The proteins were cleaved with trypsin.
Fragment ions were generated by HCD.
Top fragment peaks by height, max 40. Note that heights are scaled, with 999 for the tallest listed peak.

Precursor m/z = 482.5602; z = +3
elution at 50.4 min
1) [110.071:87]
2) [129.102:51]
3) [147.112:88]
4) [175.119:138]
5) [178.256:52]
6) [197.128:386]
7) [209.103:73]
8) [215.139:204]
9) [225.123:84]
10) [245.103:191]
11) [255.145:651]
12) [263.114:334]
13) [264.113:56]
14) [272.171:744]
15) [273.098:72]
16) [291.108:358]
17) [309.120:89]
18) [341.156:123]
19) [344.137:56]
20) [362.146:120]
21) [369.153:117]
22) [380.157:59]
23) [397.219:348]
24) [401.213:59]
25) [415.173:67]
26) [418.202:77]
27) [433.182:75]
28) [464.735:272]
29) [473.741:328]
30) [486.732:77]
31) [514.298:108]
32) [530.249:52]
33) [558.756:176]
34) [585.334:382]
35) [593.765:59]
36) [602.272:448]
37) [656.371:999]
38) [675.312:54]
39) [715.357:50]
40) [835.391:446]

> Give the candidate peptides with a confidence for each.
1) ELSGSHPDYNQAK, very high

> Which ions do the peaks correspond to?
147.11 is y1 +K | 835.39 is y7 | 418.20 is y7^2 | 486.73 is y8^2 +H | 530.25 is y9^2 +S | 558.76 is y10^2 +G | 602.27 is y11^2 +S | 129.10 is y1-H2O | 593.77 is y11-NH3^2 | 225.12 is b2-H2O | 215.14 is a2 | 369.15 is int(SGSH) | 110.07 is imm. H

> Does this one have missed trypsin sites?
Zero.